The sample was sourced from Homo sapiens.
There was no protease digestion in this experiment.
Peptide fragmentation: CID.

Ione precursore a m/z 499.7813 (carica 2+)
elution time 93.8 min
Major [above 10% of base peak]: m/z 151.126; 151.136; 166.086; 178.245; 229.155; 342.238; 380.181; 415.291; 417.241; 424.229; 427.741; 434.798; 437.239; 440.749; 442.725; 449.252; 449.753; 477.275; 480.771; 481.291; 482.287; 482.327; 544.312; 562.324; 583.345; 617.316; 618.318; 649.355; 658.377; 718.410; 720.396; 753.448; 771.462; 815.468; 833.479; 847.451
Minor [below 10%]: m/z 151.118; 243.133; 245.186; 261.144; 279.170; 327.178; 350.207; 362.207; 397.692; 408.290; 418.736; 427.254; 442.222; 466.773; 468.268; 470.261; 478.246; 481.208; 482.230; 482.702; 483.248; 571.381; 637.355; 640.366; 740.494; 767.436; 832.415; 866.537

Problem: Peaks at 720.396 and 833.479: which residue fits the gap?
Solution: The spacing of 113.083 matches leucine or isoleucine (L/I), whose residue mass is 113.084.

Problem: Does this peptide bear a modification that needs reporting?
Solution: Negative.

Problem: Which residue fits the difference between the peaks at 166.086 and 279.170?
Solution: The gap equals 113.084 and corresponds to leucine or isoleucine (L/I), which has a residue mass of 113.084.

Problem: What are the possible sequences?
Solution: TFITVSALF
Certainty: near certain, 99%

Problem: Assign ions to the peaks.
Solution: 437.239 -> y4, 562.324 -> b5, 833.479 -> b8, 815.468 -> b8-H2O, 544.312 -> b5-H2O, 166.086 -> y1, 649.355 -> b6, 720.396 -> b7, 279.170 -> y2, 350.207 -> y3, 637.355 -> y6, 362.207 -> b3
Apparently also in the isolation window: ALIEGVGILL, charge 2, m/z 499.32; its peaks: 245.186 -> y2, 415.291 -> y4, 427.254 -> b4, 571.381 -> y6, 583.345 -> b6, 640.366 -> b7, 753.448 -> b8, 866.537 -> b9